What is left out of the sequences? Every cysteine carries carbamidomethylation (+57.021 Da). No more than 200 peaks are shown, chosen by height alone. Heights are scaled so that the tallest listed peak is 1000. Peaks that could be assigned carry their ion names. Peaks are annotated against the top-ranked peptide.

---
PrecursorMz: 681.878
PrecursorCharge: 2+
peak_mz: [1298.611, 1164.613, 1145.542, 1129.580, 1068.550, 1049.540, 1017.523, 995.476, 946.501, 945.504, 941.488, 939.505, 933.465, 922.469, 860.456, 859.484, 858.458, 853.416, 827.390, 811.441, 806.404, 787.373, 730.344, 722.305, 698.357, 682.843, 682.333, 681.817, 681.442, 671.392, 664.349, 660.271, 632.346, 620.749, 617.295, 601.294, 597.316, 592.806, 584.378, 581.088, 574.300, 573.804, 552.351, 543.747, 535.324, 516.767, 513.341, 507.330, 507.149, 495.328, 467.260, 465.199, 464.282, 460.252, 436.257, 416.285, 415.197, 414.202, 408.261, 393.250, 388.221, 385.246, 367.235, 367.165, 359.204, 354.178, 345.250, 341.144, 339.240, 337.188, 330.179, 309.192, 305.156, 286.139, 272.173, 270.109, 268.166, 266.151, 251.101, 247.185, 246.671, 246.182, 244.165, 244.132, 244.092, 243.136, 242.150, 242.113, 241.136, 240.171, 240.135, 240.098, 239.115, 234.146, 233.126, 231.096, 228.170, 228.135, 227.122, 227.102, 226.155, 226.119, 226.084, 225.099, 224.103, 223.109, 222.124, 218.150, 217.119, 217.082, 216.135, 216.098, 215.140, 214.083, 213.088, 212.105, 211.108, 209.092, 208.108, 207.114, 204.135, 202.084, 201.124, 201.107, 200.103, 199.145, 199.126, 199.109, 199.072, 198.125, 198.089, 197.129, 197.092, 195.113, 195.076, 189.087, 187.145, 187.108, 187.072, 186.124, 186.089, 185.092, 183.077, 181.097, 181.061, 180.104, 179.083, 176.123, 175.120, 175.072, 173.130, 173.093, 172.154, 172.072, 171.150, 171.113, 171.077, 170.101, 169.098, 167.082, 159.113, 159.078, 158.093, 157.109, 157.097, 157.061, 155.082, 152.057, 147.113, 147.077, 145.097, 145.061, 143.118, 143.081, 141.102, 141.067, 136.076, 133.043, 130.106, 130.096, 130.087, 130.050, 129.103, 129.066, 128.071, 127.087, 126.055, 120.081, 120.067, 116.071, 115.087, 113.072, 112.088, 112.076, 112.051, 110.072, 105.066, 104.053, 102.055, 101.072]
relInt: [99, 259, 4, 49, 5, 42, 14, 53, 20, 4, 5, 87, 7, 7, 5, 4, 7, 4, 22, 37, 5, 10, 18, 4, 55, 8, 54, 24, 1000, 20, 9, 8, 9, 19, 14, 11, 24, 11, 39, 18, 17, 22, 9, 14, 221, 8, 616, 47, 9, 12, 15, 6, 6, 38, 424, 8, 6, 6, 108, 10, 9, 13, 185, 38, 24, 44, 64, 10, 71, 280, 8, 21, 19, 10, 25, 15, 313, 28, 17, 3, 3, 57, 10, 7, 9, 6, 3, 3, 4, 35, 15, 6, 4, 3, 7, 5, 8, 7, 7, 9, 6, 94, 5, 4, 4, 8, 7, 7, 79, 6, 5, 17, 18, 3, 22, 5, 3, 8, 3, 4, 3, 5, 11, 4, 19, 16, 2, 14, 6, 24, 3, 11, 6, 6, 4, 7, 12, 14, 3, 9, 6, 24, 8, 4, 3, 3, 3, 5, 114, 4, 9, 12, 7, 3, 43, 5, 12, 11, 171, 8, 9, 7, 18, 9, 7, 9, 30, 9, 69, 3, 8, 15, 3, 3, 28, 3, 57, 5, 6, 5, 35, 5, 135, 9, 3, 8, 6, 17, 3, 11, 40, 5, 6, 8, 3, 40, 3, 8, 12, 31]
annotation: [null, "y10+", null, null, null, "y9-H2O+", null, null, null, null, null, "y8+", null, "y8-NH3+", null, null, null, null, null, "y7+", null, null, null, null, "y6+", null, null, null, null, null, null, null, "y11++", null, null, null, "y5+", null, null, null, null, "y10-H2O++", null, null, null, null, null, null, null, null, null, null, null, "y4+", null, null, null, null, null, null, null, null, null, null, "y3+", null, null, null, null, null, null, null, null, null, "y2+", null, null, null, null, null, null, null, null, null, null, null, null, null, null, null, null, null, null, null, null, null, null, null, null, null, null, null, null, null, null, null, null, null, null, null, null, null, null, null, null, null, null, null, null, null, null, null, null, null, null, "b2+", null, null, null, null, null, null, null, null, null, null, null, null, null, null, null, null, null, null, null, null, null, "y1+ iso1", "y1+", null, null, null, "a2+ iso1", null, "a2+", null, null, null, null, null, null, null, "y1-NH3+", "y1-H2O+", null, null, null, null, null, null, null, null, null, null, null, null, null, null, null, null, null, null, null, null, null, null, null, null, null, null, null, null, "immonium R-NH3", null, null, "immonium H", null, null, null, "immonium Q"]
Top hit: VVPQQITHTSPR
How sure: firm
Mods: none
Molecular formula: C59H99N19O18
Cleavages seen: 10 of 11
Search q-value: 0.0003
Observed mass: 1361.741 Da

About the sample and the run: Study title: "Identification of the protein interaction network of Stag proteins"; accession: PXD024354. Taxonomy: Homo sapiens. Proteins were proteolysed with trypsin. Acquisition instrument: Q Exactive. Fragment peaks have been charge-reduced to 1+ wherever their charge could be determined.